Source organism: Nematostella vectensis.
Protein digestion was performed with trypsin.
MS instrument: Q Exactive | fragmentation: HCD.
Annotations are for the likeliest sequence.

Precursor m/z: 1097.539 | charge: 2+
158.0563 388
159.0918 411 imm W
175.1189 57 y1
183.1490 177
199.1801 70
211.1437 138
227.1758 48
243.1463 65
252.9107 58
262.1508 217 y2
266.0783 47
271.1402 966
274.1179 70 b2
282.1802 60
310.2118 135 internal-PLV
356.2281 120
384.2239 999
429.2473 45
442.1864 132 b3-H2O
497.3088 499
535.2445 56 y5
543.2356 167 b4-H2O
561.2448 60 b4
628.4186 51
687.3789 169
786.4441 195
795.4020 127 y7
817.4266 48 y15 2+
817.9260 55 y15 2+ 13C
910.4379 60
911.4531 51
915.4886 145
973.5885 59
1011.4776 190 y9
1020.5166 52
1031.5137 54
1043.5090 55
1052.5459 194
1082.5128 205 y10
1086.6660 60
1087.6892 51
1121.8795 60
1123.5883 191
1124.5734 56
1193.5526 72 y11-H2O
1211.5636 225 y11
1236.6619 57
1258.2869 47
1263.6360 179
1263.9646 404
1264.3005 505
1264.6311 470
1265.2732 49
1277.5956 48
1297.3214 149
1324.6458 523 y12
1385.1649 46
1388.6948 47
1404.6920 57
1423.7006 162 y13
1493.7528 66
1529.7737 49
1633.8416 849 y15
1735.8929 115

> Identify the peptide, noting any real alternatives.
WSWTPLVLEASEFLASDSR
Estimated confidence: fairly high, 90%

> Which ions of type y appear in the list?
y1, y2, y5, y7, y9, y10, y11, y12, y13 and y15.